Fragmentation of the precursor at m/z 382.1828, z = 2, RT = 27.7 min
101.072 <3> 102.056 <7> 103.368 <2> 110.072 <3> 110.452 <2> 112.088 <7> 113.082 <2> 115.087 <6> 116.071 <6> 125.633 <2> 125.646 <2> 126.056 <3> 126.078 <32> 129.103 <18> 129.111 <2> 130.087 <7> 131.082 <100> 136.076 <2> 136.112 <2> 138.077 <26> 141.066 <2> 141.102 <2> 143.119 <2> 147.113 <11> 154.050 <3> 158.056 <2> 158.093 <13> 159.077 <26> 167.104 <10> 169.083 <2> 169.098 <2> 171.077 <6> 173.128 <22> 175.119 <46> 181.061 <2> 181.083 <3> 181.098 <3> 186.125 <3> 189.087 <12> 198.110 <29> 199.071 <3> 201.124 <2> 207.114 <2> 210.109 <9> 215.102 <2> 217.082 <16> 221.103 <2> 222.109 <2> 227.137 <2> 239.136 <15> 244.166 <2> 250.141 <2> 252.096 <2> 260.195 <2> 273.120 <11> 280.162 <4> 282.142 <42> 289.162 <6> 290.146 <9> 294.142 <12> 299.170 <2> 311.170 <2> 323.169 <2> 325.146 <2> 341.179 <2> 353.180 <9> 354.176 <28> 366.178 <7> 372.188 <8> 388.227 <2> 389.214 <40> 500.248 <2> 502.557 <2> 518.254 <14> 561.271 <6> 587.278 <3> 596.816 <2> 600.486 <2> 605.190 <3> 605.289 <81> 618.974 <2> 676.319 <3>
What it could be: {"ASSEVDR": 0.70, "SASEVDR": 0.10, "something else": 0.20}
More than one sequence is compatible with the scan.
Interpreted peaks (top candidate): 102.056 imm(E), 112.088 imm(R-NH3), 131.082 a2, 141.066 b2-H2O, 158.093 y1-NH3, 159.077 b2, 175.119 y1, 189.087 internal SE-CO, 199.071 internal SE-H2O, 215.102 internal VD, 217.082 internal SE, 273.120 y2-NH3, 290.146 y2, 294.142 y5-H2O 2+, 372.188 y3-NH3, 389.214 y3, 500.248 y4-H2O, 518.254 y4, 587.278 y5-H2O, 605.289 y5

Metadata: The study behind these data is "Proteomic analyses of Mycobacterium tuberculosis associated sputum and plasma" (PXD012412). The study covers Mycobacterium tuberculosis and Homo sapiens. The sample: extract: FASP tryptic digest. Proteolytic enzyme: trypsin. Tandem mass spectra were obtained on Q Exactive by means of HCD fragmentation.